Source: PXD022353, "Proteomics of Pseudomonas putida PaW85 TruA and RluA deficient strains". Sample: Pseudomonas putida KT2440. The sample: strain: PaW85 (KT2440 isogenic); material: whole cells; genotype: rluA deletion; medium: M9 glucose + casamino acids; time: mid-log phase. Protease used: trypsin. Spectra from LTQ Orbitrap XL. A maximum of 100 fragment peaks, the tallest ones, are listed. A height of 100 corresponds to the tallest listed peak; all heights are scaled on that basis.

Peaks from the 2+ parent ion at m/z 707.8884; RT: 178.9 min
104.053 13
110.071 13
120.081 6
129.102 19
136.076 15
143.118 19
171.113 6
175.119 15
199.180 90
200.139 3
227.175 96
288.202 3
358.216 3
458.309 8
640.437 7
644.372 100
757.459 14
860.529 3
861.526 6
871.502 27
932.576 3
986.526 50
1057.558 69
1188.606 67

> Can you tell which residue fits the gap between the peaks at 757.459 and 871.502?
For a gap of 114.043, the match is asparagine (N), with residue mass 114.043.

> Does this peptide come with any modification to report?
No reportable modification.

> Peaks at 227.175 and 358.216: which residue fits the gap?
It works out to 131.041, which fits methionine (M) (residue mass 131.040).

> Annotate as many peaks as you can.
{"104.05": "imm. M", "143.12": "internal-IG-CO", "171.11": "internal-IG", "175.12": "y1+", "199.18": "a2+", "227.18": "b2+", "288.20": "y2+", "358.22": "b3+", "458.31": "y4+", "644.37": "y6+", "757.46": "y7+", "871.50": "y8+", "986.53": "y9+", "1057.56": "y10+", "1188.61": "y11+"}

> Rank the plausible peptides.
LLMADNIGEAVLR
Estimated confidence: 0.99

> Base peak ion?
The ion at m/z 644.372 is y6+, corresponding to the last 6 residues (GEAVLR), charge 1+.